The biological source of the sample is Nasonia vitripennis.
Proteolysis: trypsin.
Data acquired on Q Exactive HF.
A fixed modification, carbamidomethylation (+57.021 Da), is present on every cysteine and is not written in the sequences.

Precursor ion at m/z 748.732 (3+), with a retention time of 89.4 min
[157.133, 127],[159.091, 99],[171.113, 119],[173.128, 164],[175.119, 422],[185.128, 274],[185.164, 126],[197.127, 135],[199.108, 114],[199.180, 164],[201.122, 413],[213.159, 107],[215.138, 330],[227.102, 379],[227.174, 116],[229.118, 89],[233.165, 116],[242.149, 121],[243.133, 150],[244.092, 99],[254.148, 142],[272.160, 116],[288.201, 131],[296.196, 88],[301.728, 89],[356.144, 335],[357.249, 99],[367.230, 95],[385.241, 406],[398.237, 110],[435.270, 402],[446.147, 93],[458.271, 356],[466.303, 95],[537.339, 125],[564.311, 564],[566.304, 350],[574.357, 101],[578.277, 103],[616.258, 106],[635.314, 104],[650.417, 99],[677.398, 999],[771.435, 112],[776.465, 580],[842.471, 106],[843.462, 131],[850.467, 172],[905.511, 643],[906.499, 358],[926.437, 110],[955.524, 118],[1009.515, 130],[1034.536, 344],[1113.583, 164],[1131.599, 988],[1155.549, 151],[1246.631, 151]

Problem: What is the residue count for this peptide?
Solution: Its length is 20 residues.

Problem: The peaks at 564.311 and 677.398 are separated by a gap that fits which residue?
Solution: The peaks are 113.087 apart, matching leucine or isoleucine (L/I) with residue mass 113.084.

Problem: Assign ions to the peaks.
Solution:
- a2, 157.133
- int(LG), 171.113
- int(SL-CO), 173.128
- y1, 175.119
- b2, 185.128
- int(VI-CO), 185.164
- int(PE-CO), 199.108
- int(LL-CO), 199.180
- int(SL), 201.122
- int(VI), 213.159
- int(IE-CO), 215.138
- int(PE), 227.102
- int(LL), 227.174
- int(LD), 229.118
- int(IE), 243.133
- int(QD), 244.092
- b3-H2O, 254.148
- b3, 272.160
- y2, 288.201
- int(PEE), 356.144
- a4, 357.249
- b4-H2O, 367.230
- b4, 385.241
- y3, 435.270
- int(DSQD), 446.147
- b6-H2O, 537.339
- y4, 564.311
- y9++, 566.304
- b7-H2O, 650.417
- y5, 677.398
- y6, 776.465
- y7, 905.511
- y8, 1034.536
- b11, 1113.583
- y9, 1131.599
- y10, 1246.631

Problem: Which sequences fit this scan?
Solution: IASLLGLDSQDPEEVIEFLR
Probability correct: 99%
Runners-up: none in contention

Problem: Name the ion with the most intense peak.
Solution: The annotation at m/z 677.398 is y5, which stands for the last 5 residues (IEFLR), charge 1+.

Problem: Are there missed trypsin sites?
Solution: No, none.